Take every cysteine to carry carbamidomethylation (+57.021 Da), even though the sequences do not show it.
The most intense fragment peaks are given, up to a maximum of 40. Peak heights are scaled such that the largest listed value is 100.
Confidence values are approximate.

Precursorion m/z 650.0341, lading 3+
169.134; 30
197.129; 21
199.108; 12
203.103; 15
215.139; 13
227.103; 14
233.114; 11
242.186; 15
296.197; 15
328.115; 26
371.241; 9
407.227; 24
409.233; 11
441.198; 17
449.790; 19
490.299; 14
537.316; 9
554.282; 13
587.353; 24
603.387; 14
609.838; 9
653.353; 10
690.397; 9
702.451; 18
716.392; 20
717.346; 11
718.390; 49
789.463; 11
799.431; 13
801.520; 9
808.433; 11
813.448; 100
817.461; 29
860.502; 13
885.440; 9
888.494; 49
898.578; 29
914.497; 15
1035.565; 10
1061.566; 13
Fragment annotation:
490.299,y4
603.387,y5 +I
702.451,y6 +V
801.520,y7 +V
898.578,y8 +P
449.790,y8++
197.129,b2 +VP
653.353,b6
885.440,b8-H2O
169.134,a2
296.197,int PVV
328.115,int PDD
371.241,int KNK
441.198,int PDDL
554.282,int PDDLL
717.346,int PDDLLY
Ranking:
#1 VPDDLLYSFPVVIKNKT (90%)
Modified residues: none
Formula: C92H146N20O26
Calculated mass: 1947.0717 Da
Mass error: +4.5 ppm
Share of listed intensity explained: 35%
Bond coverage: 7 of 16
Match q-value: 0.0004
Source protein: Malate dehydrogenase, cytoplasmic (Mdh1, P14152)
Position in protein: 280-296
Organism: Mus musculus
Precursor neutral mass: 1947.080 Da

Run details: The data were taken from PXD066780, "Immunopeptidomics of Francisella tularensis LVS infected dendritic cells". The peptides were analyzed without enzymatic digestion. The mass spectrometer used for acquisition was Q Exactive.